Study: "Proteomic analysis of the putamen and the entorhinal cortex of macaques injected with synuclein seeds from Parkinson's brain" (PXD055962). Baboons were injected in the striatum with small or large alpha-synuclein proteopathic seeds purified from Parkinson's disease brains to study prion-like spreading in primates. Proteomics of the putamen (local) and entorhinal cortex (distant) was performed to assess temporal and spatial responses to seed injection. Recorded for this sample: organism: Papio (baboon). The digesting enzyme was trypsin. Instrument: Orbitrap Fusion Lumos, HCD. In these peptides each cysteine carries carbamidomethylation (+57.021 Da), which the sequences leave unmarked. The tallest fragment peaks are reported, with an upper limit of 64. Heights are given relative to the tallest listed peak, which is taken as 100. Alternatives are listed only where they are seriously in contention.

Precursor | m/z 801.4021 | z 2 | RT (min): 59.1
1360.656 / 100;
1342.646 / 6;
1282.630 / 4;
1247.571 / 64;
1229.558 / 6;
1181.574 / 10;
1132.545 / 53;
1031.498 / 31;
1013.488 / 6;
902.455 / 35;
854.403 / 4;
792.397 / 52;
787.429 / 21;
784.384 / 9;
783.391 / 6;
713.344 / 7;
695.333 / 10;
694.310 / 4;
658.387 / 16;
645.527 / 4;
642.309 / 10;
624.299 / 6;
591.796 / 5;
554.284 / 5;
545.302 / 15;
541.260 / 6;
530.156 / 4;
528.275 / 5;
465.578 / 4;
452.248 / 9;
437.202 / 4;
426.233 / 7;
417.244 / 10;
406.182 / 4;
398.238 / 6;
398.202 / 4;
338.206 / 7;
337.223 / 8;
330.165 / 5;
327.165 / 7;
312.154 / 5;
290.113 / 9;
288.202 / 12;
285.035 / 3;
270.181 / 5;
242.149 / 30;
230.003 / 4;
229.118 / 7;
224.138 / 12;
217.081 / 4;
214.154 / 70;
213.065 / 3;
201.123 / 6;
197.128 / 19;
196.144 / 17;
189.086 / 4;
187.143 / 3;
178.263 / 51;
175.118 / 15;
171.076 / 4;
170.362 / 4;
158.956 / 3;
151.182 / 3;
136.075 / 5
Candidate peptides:
* QILDTEDELQELR (confidence 99%)
Elemental formula: C67H112N18O27; Monoisotopic mass: 1600.7944 Da; Mass error: -3.0 ppm; Share of listed intensity explained: 71%; Backbone bonds with an ion: 11 of 12; Protein match: Phosphodiesterase (PDE1B, A0A096NAN6); Location: 77-89; Neutral mass: 1600.790 Da
Peaks accounted for: 175.118 = y1 | 189.086 = DT-CO internal | 201.123 = LD-CO internal | 214.154 = a2 | 217.081 = DT internal | 224.138 = b2-H2O | 229.118 = LD internal | 242.149 = b2 | 288.202 = y2 | 312.154 = LDT-H2O internal | 330.165 = LDT internal | 337.223 = b3-H2O | 338.206 = b3-NH3 | 417.244 = y3 | 452.248 = b4-H2O | 528.275 = y4-NH3 | 545.302 = y4 | 554.284 = b5-NH3 | 658.387 = y5 | 787.429 = y6 | 792.397 = precursor-H2O(2+) | 902.455 = y7 | 1013.488 = y8-H2O | 1031.498 = y8 | 1132.545 = y9 | 1229.558 = y10-H2O | 1247.571 = y10 | 1342.646 = y11-H2O | 1360.656 = y11